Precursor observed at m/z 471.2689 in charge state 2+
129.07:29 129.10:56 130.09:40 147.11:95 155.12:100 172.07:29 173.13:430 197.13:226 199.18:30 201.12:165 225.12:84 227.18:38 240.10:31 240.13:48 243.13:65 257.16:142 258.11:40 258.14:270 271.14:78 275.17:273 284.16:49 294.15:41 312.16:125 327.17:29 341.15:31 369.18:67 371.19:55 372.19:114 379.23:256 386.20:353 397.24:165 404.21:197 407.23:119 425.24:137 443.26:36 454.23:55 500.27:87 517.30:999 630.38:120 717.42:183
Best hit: (-17.03)-QLSILEQK
Assignment confidence: near certain
Formula: C42H72N10O14; Theoretical neutral mass: 940.5229 Da; Mass error: +0.3 ppm; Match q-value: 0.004; Source protein: V-type proton ATPase subunit H isoform X1 (LOC113492751, A0A7E5VD25); Species: Trichoplusia ni; Observed mass: 940.523 Da; Order not fixed by the main ion series: Q1-L2
Labelled peaks:
129.07 29 ?
129.10 56 y1-18
130.09 40 y1-17
147.11 95 y1
155.12 100 ?
172.07 29 ?
173.13 430 int LS-28
197.13 226 a2
199.18 30 int IL-28
201.12 165 int LS
225.12 84 b2
227.18 38 int IL
240.10 31 int EQ-18
240.13 48 ?
243.13 65 int LE
257.16 142 y2-18
258.11 40 int EQ
258.14 270 y2-17
271.14 78 ?
275.17 273 y2
284.16 49 a3
294.15 41 b3-18
312.16 125 b3
327.17 29 ?
341.15 31 ?
369.18 67 ?
371.19 55 int LEQ
372.19 114 ?
379.23 256 ?
386.20 353 y3-18
397.24 165 a4
404.21 197 y3
407.23 119 b4-18
425.24 137 b4
443.26 36 ?
454.23 55 ?
500.27 87 y4-17
517.30 999 y4
630.38 120 y5
717.42 183 y6

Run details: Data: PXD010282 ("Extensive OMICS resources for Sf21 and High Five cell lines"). The study's record names Spodoptera frugiperda and Trichoplusia ni. Experimental condition: strain: High Five; material: cells; extract: tryptic peptides, high pH reversed-phase prefractionated; method: MaxQuant Andromeda peak list, HCD FTMS. The digestion used trypsin. Peaks come from MaxQuant's processed lists, in which most multiply charged fragments are given as 1+.